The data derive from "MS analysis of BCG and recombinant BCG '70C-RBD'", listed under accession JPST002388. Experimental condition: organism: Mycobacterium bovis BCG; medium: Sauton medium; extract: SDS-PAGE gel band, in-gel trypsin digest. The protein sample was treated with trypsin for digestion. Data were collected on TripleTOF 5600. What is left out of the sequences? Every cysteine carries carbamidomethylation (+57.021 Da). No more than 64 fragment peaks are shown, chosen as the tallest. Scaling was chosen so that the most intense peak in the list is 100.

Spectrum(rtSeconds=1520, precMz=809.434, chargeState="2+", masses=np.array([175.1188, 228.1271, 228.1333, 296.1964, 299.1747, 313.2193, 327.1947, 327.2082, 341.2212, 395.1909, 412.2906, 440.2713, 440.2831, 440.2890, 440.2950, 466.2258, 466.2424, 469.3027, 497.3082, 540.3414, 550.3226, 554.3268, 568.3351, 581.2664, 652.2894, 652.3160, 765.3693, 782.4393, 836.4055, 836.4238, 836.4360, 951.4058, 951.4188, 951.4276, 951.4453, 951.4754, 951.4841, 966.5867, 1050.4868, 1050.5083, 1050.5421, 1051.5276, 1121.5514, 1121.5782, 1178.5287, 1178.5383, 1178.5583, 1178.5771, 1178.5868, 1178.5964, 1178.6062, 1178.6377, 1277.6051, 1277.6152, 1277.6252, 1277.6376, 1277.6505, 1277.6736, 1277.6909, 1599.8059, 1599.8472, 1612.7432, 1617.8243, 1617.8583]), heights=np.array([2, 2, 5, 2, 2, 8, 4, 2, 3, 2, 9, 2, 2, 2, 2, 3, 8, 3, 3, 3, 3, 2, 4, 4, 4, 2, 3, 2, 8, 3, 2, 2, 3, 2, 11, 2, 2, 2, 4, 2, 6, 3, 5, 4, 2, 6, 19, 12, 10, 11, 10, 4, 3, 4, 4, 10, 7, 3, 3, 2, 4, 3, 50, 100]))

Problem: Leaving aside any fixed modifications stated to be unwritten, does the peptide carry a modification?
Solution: None.

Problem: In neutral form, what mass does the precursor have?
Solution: The expression (m/z − 1.00728) × 2 evaluates to 1616.853 Da.

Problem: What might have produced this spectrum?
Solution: GIGLVGAVDALADAGYR (99%)

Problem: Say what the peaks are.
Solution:
- precursor, 1617.8583
- y(12), 1178.5771
- y(9), 951.4453
- a(5), 412.2906
- y(4), 466.2424
- a(4), 313.2193
- y(13), 1277.6505
- b(3), 228.1333
- y(11), 1121.5514
- y(5), 581.2664
- b(7), 568.3351
- b(4), 341.2212
- a(7), 540.3414
- y(7), 765.3693
- y(10) 13C, 1051.5276
- y(8), 836.4238
- b(6), 497.3082
- b(7)-H2O, 550.3226
- b(9), 782.4393
- b(5), 440.2890
- y(3), 395.1909
- y(1), 175.1188
- y(10), 1050.5083
- y(6), 652.3160
- b(11), 966.5867

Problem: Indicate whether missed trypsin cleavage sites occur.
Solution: Missed cleavages: none.

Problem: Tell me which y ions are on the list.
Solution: y1, y3, y4, y5, y6, y7, y8, y9, y10, y11, y12 and y13.

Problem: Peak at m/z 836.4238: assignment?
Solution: Peak m/z 836.4238 -> y(8): the last 8 residues (ALADAGYR), charge 1+.